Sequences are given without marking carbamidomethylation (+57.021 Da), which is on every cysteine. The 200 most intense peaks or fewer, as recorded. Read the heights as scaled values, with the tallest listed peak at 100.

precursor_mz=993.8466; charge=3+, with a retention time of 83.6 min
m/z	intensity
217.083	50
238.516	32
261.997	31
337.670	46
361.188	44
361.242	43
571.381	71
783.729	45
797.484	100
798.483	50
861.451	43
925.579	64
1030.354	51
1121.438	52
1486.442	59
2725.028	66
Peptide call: SEEAEFYKDLLDQLELMKPEPITIK
Assignment confidence: 0.60
Lower-ranked matches: another sequence or form 0.40
Measured neutral mass: 2978.518 Da
Peak labels:
m/z 797.484: y7
m/z 571.381: y5
m/z 925.579: y8
m/z 798.483: y7 isotope
m/z 217.083: b2
m/z 361.242: y3

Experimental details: Sample organism: Elysia crispata. Sample details: material: mucus; time: adult. The protein sample was treated with trypsin for digestion. Precursors were fragmented using HCD; instrument: Q Exactive.